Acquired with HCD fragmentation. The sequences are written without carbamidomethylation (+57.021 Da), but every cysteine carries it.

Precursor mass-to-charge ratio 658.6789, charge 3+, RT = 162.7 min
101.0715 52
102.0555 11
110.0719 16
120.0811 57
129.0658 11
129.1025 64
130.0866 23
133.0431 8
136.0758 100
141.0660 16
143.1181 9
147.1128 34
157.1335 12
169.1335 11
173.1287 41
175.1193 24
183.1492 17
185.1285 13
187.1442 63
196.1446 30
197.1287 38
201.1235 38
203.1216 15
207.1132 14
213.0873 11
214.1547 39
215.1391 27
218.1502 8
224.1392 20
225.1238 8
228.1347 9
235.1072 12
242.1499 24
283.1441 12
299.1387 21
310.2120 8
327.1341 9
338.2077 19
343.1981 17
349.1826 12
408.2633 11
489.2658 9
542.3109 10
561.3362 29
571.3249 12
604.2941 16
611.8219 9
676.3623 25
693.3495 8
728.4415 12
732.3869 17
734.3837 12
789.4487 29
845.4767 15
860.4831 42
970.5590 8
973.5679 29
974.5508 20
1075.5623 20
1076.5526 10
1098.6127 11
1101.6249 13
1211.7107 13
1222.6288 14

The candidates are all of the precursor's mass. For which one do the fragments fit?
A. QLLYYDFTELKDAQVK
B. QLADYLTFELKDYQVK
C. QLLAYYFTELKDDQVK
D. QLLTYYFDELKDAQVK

Choice C, QLLAYYFTELKDDQVK.

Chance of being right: 0.99
Labelled peaks: y1 at 147.11, y4 at 489.27, y5 at 604.29, y6 at 732.39, y7 at 845.48, y9 at 1075.56, y10 at 1222.63, y10^2 at 611.82, y11^2 at 693.35, b2 at 242.15, y1-H2O at 129.10, y1-NH3 at 130.09, b2-H2O at 224.14, b2-NH3 at 225.12, b3-NH3 at 338.21, b4-H2O at 408.26, b5-H2O at 571.32, b6-H2O at 734.38, a1 at 101.07, a2 at 214.15, immonium E at 102.06, immonium F at 120.08, immonium Y at 136.08